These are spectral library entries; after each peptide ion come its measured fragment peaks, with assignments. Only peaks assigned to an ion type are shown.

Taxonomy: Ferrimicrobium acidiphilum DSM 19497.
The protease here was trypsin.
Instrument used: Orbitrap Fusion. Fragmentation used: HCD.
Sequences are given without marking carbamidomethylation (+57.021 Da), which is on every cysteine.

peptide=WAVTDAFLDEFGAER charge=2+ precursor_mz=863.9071
(175.118; 20) (y1) / (258.124; 43) (b2) / (708.331; 23) (y6) / (823.369; 29) (y7) / (936.440; 43) (y8) / (1083.510; 73) (y9) /
(1154.551; 52) (y10) / (1269.583; 62) (y11) / (1370.625; 100) (y12) / (1469.689; 27) (y13)
How sure: almost certain, 99%

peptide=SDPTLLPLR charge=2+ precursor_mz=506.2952
(171.113; 7) (int PT-CO) / (175.071; 7) (a2) / (175.119; 2) (y1) / (181.097; 3) (int PT-H2O) / (199.108; 12) (int PT) / (203.066; 8) (b2) /
(294.181; 6) (int PTL-H2O) / (312.192; 7) (int PTL) / (368.229; 2) (y3-NH3) / (383.157; 3) (b4-H2O) / (385.256; 25) (y3) / (396.261; 8) (y7-H2O++) /
(401.168; 2) (b4) / (405.266; 100) (y7++) / (425.275; 4) (int PTLL) / (453.773; 1) (y8-H2O++) / (496.240; 3) (b5-H2O) / (497.290; 3) (prec-H2O++) /
(498.340; 27) (y4) / (514.255; 2) (b5) / (611.424; 40) (y5) / (712.470; 31) (y6) / (791.511; 4) (y7-H2O) / (809.523; 28) (y7)
How sure: almost certain, 99%

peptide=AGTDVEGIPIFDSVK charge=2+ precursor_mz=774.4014
(147.112; 1) (y1) / (187.107; 1) (int SV) / (199.071; 1) (int TD-H2O) / (215.102; 1) (int DV) / (217.082; 1) (int TD) / (230.113; 3) (b3) /
(256.093; 1) (int GTD-H2O) / (274.103; 2) (int GTD) / (327.130; 7) (b4-H2O) / (333.213; 3) (y3) / (345.140; 12) (b4) / (373.173; 2) (int GTDV) /
(401.166; 1) (int DVEG) / (416.214; 11) (a5) / (426.198; 7) (b5-H2O) / (444.209; 10) (b5) / (448.240; 4) (y4) / (473.240; 3) (int PIFD) /
(545.258; 2) (a6) / (555.243; 7) (b6-H2O) / (560.270; 1) (int PIFDS) / (573.253; 6) (b6) / (595.310; 6) (y5) / (612.264; 4) (b7-H2O) /
(630.274; 6) (b7) / (659.342; 2) (int PIFDSV) / (701.369; 1) (y13-H2O++) / (708.390; 1) (y6) / (715.364; 7) (a8) / (725.348; 11) (b8-H2O) /
(743.360; 10) (b8) / (765.397; 6) (prec-H2O++) / (787.439; 2) (y7-H2O) / (805.447; 100) (y7) / (918.532; 9) (y8) / (975.554; 51) (y9) /
(1086.584; 7) (y10-H2O) / (1104.595; 61) (y10) / (1203.663; 13) (y11) / (1318.692; 7) (y12)
How sure: almost certain, 99%

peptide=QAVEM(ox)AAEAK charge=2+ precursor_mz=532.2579
(102.055; 2) (immonium E) / (129.102; 4) (y1-H2O) / (147.112; 6) (y1) / (172.107; 8) (a2) / (182.092; 4) (b2-H2O) / (183.076; 3) (b2-NH3) /
(200.102; 8) (b2) / (200.138; 2) (y2-H2O) / (201.123; 2) (y2-NH3) / (218.149; 16) (y2) / (219.080; 1) (int M(ox)A) / (229.118; 4) (int VE) /
(259.076; 2) (int EM(ox)-H2O) / (277.085; 4) (int EM(ox)) / (281.161; 2) (b3-H2O) / (282.144; 5) (b3-NH3) / (299.171; 5) (b3) / (318.656; 1) (y6++) /
(329.182; 3) (y3-H2O) / (347.192; 6) (y3) / (358.146; 1) (int VEM(ox)-H2O) / (374.171; 2) (y7-H2O++) / (376.153; 3) (int VEM(ox)) / (383.176; 6) (y7++) /
(410.206; 1) (b4-H2O) / (411.187; 5) (b4-NH3) / (418.229; 7) (y4) / (423.706; 1) (y8-H2O++) / (432.711; 7) (y8++) / (468.226; 1) (y9++) /
(489.267; 16) (y5) / (523.253; 100) (prec-H2O++) / (558.224; 5) (b5-NH3) / (572.303; 4) (y6-CH4SO) / (629.264; 4) (b6-NH3) / (636.303; 18) (y6) /
(699.321; 2) (b7-H2O) / (700.299; 2) (b7-NH3) / (701.345; 8) (y7-CH4SO) / (747.335; 8) (y7-H2O) / (765.346; 30) (y7) / (800.412; 7) (y8-CH4SO) /
(828.356; 9) (b8-H2O) / (846.391; 1) (y8-H2O) / (864.413; 22) (y8) / (899.392; 4) (b9-H2O) / (935.452; 5) (y9)
How sure: almost certain, 99%

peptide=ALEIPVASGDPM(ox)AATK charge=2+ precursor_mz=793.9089
(157.133; 16) (a2) / (169.133; 9) (int PV-CO) / (185.128; 39) (b2) / (197.129; 10) (int PV) / (268.166; 4) (int PVA) / (314.172; 73) (b3) /
(399.258; 6) (a4) / (427.252; 7) (b4) / (527.246; 5) (int PVASGD) / (570.328; 7) (y6-CH4SO) / (580.786; 29) (y12++) / (634.325; 35) (y6) /
(637.327; 4) (y13++) / (806.371; 8) (y8) / (829.403; 5) (y9-CH4SO) / (893.410; 14) (y9) / (964.441; 24) (y10) / (1063.501; 5) (y11) /
(1064.502; 6) (y11 13C) / (1096.563; 34) (y12-CH4SO) / (1160.563; 100) (y12)
How sure: almost certain, 99%

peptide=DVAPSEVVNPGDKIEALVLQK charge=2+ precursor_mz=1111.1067
(187.107; 4) (a2) / (215.102; 7) (b2) / (258.144; 4) (a3) / (275.171; 12) (y2) / (286.140; 5) (b3) / (314.136; 4) (int PSE) /
(388.255; 25) (y3) / (413.202; 9) (int PSEV) / (487.322; 9) (y4) / (512.272; 8) (int PSEVV) / (581.257; 4) (b6-H2O) / (599.267; 5) (b6) /
(600.404; 3) (y5) / (626.315; 12) (int PSEVVN) / (671.445; 9) (y6) / (698.336; 18) (b7) / (762.440; 4) (y14++) / (775.885; 4) (b15++) /
(797.406; 18) (b8) / (800.487; 5) (y7) / (811.410; 17) (b16++) / (867.948; 16) (b17++) / (911.450; 13) (b9) / (917.486; 12) (b18++) /
(960.032; 10) (y18-NH3++) / (968.541; 100) (y18++) / (1004.060; 31) (y19++) / (1041.667; 15) (y9) / (1053.594; 19) (y20++) / (1102.098; 17) (prec-H2O++) /
(1102.598; 34) (prec-NH3++) / (1180.546; 5) (b12) / (1213.722; 4) (y11) / (1310.766; 65) (y12) / (1407.786; 5) (y13-NH3) / (1421.727; 5) (b14) /
(1424.811; 35) (y13) / (1506.851; 4) (y14-NH3) / (1523.879; 27) (y14) / (1550.774; 5) (b15) / (1621.820; 7) (b16) / (1734.892; 9) (b17) /
(1833.961; 17) (b18) / (1936.073; 8) (y18) / (1947.046; 14) (b19)
How sure: almost certain, 99%